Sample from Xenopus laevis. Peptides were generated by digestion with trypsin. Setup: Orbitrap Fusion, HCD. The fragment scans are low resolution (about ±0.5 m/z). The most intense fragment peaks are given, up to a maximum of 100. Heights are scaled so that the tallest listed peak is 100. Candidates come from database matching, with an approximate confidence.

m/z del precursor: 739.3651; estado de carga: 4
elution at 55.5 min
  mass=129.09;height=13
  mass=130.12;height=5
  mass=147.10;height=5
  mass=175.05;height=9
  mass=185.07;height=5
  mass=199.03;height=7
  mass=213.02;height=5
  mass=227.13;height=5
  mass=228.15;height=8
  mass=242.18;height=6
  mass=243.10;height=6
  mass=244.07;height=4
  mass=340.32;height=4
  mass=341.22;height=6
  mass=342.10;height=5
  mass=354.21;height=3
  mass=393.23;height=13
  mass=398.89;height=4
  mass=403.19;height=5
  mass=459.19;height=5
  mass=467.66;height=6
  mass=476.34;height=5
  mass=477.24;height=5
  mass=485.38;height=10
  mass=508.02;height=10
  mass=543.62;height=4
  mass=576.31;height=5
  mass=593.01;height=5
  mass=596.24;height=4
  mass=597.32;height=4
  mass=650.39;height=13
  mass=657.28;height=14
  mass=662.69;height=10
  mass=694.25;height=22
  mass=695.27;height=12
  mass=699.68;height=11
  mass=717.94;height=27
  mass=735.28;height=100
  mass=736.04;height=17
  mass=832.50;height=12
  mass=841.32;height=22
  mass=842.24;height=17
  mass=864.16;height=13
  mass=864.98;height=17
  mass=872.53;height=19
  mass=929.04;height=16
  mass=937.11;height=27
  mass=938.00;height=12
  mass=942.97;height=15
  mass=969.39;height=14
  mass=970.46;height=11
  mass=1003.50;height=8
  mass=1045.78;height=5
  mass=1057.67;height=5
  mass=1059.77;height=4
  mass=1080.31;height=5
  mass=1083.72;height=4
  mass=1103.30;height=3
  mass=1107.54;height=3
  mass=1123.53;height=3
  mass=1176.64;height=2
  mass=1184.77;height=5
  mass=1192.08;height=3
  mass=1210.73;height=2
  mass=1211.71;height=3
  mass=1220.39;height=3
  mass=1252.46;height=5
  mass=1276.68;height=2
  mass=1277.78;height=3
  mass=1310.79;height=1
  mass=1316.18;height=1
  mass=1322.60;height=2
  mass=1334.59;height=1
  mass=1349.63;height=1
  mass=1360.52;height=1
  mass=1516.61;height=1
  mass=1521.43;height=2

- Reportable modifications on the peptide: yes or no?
  No, there is none to report.

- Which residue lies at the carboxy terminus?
  Arginine [R].

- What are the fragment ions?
  175.05 [y_1+] | 393.23 [y_3+] | 485.38 [y_8++] | 508.02 [y_4+] | 662.69 [b_18+++] | 694.25 [y_6+] | 695.27 [y_6+ M+1] | 841.32 [y_7+] | 937.11 [b_17++] | 942.97 [y_25+++] | 969.39 [y_8+] | 1057.67 [b_19++] | 1123.53 [y_19-H2O++] | 1211.71 [y_21++] | 1334.59 [b_12+]

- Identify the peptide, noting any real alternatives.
  QDDSSSAFRSPRPTPDKLQFSVDAFR
Match probability: 0.99

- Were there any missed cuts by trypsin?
  Yes, 2: after R9 and K17.

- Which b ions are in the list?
  b12, b17, b18 and b19.

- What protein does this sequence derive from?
  Zona pellucida sperm-binding protein 3 (XELAEV_18019354mg, A0A974HUC6), residues 272 to 297.